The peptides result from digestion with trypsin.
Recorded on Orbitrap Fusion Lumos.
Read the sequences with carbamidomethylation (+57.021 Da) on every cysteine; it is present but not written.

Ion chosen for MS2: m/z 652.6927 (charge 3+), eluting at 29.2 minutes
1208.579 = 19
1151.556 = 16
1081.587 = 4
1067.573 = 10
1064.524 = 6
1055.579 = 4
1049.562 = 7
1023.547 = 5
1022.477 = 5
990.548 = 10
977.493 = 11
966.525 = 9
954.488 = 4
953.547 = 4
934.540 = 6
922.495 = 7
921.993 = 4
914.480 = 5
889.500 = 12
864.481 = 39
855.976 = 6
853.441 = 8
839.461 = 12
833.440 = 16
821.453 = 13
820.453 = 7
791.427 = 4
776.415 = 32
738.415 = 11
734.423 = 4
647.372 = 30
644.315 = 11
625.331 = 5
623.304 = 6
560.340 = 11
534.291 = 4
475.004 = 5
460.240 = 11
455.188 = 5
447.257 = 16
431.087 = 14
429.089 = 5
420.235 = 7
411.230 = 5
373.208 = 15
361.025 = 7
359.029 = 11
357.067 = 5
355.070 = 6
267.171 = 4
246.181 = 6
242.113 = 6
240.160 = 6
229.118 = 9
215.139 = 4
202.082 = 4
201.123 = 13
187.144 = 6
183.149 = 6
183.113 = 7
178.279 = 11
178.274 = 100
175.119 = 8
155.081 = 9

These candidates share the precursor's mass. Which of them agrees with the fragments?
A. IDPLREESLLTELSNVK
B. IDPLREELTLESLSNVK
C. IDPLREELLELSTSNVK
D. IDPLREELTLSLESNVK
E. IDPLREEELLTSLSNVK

B; IDPLREELTLESLSNVK.

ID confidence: 99%
Peaks accounted for: [(201.123, "a(2)"), (229.118, "b(2)"), (246.181, "y(2)"), (447.257, "y(4)"), (534.291, "b(9)^2"), (560.340, "y(5)"), (625.331, "int. PLREE"), (647.372, "y(6)"), (738.415, "int. PLREEL"), (776.415, "y(7)"), (853.441, "b(7)"), (864.481, "y(15)^2"), (889.500, "y(8)"), (921.993, "y(16)^2"), (922.495, "y(16)^2 iso1"), (966.525, "b(8)"), (990.548, "y(9)"), (1049.562, "b(9)-H2O"), (1067.573, "b(9)")]